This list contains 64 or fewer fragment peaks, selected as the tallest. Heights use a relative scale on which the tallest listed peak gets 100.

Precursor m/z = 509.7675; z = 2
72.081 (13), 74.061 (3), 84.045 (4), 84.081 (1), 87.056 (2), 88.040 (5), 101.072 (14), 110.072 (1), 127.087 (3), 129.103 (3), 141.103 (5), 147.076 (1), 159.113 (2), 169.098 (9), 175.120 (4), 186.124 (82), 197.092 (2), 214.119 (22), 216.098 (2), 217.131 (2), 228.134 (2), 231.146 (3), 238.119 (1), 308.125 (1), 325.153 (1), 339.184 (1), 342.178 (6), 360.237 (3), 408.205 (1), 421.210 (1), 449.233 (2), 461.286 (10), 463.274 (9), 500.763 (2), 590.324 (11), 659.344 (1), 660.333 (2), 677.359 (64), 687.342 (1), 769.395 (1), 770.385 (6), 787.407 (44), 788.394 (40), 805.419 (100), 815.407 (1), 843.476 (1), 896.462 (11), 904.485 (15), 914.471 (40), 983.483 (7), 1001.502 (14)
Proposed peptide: NVQSETKGR
Match confidence: near certain, 99%
Not ruled out: n/a
Molecular formula: C40H71N15O16; Calculated monoisotopic mass: 1017.5203 Da; Intensity explained: 70%; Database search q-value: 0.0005; From protein: Helicase-like transcription factor (HLTF, Q14527); Residues: 418-426; Taxon: Homo sapiens; Observed mass: 1017.520 Da
Ions assigned: 175.120 y1 | 360.237 y3 | 461.286 y4 | 231.146 y4++ | 590.324 y5 | 677.359 y6 | 339.184 y6++ | 805.419 y7 | 904.485 y8 | 214.119 b2 | 342.178 b3 | 659.344 y6-H2O | 660.333 y6-NH3 | 788.394 y7-NH3 | 197.092 b2-NH3 | 325.153 b3-NH3 | 87.056 a1 | 186.124 a2 | 500.763 precursor-H2O++ | 216.098 internal-QS | 228.134 internal-VQ | 72.081 imm(V) | 74.061 imm(T) | 84.045 imm(E-H2O) | 84.081 imm(K-NH3) | 101.072 imm(Q)

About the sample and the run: Sampled organism(s): Homo sapiens. Conditions of this sample: extract: MHC class I immunoprecipitated peptides. The analysis was done without digesting the sample with a protease. MS used: orbitrap.